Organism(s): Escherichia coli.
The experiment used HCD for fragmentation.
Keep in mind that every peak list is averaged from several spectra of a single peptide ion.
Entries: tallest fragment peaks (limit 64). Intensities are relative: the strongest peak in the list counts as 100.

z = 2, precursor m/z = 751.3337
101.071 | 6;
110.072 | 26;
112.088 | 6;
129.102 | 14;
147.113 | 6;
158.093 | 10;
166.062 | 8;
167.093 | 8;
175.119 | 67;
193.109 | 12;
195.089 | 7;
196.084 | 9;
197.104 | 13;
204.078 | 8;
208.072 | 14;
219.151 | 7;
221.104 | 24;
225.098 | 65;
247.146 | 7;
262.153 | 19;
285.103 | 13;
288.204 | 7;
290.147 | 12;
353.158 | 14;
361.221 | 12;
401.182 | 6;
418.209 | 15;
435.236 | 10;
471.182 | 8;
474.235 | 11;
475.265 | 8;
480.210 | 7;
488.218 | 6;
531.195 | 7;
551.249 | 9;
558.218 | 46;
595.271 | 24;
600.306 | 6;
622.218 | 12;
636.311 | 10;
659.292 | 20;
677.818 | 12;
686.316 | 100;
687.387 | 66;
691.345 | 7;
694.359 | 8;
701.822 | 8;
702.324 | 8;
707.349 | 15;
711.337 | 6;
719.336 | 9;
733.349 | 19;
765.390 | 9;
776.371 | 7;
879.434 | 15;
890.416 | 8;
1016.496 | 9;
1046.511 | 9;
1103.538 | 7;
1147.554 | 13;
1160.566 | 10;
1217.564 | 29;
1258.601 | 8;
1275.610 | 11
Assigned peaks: 175.119 (y1), 435.236 (y3), 694.359 (y6), 765.390 (y7), 879.434 (y8), 1016.496 (y9), 1103.538 (y10), 1217.564 (y12), 677.818 (y13^2), 285.103 (b2), 158.093 (y1-17), 418.209 (y3-17), 221.104 (b2-64), 719.336 (parent-64^2), 110.072 (immonium H), 112.088 (immonium R-17)
Best match: M(ox)HGGSHNASTAPYR
Reliability: 0.99
Monoisotopic mass: 1500.6528 Da
Backbone bonds with an ion: 9 of 13
Protein match: Protease 3 (ptrA, P05458)